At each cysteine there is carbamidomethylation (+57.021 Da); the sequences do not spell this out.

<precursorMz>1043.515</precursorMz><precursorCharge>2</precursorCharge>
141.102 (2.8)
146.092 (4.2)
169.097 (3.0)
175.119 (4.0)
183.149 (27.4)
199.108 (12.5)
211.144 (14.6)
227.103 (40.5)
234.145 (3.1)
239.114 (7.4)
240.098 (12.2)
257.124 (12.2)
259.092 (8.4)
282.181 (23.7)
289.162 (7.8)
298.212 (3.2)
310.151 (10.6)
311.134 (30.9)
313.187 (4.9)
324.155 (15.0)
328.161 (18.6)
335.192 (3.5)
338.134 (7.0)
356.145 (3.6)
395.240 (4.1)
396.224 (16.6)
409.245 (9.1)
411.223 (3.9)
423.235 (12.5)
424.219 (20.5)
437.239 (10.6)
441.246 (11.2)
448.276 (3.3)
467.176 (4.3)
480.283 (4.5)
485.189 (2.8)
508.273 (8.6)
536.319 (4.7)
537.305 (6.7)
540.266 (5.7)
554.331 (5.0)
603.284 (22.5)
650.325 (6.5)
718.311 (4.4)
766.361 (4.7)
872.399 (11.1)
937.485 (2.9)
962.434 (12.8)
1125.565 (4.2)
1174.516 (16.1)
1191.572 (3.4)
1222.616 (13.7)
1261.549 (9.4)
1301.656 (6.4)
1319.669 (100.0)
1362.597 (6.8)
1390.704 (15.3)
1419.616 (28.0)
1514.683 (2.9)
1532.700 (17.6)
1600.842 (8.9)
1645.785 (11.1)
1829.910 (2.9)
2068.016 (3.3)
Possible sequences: {"QQAIILGTSPDMIDNAENR": "high"}
Calculated mass: 2085.0161 Da
Explained intensity: 42%
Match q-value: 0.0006
Ions assigned:
  311.134 b3-NH3
  1419.616 y13
  603.284 y5
  424.219 b4-NH3
  328.161 b3
  1532.700 y14
  1174.516 y10
  962.434 y8
  423.235 b4-H2O
  240.098 b2-NH3
  257.124 b2
  441.246 b4
  1645.785 y15
  310.151 b3-H2O
  1261.549 y11
  289.162 y2
  239.114 b2-H2O
  1362.597 y12
  537.305 b5-NH3
  554.331 b5
  313.187 internal QAI
  536.319 b5-H2O
  718.311 y6
  175.119 y1
  298.212 internal AII
  1514.683 y14-H2O
  1829.910 y17

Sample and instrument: The study covers Spodoptera frugiperda and Trichoplusia ni. Conditions of this sample: strain: Sf21; material: cells; extract: tryptic peptides, high pH reversed-phase prefractionated; method: MaxQuant Andromeda peak list, HCD FTMS. Peptides were produced with trypsin as the protease. The software merged each recognised isotope cluster into one peak at charge 1.